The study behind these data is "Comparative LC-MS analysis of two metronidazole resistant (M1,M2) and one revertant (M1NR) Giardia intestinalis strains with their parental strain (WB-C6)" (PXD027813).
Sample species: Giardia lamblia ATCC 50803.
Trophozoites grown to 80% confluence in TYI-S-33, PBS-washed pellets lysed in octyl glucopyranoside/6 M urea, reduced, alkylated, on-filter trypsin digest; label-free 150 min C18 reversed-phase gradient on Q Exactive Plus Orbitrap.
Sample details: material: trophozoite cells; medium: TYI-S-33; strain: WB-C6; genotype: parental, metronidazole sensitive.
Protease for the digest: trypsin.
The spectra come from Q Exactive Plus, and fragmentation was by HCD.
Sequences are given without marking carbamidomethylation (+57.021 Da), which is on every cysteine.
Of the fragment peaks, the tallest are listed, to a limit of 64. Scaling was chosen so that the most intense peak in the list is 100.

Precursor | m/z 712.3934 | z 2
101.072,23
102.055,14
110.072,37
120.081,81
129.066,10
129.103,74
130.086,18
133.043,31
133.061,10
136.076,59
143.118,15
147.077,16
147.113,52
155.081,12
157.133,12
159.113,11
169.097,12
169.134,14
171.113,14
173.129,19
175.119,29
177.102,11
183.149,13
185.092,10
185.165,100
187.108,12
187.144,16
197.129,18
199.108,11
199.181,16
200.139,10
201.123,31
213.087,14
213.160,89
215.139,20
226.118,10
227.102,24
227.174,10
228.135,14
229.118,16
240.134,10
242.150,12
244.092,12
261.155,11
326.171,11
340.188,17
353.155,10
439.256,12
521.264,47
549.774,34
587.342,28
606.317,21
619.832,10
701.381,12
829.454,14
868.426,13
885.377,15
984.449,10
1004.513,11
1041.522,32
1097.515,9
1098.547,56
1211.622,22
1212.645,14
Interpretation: LVLGPDQNPETLK
Certainty: 99%
Calculated mass: 1422.7718 Da; Share of listed intensity explained: 44%; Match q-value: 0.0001; From protein: Myotubularin-like phosphatase (GL50803_00112811, A8BTI9); Position in protein: 220-232; Measured neutral mass: 1422.772 Da; Order not shown by the fragments: L1-V2, P5-D6, P9-L12
Assigned peaks:
- y1, 147.11
- y5, 587.34
- y6, 701.38
- y7, 829.45
- y9, 1041.52
- y9^2+, 521.26
- y10, 1098.55
- y10^2+, 549.77
- y11, 1211.62
- y11^2+, 606.32
- b2, 213.16
- y1-H2O, 129.10
- y1-NH3, 130.09
- a2, 185.17
- imm. Q, 101.07
- imm. E, 102.06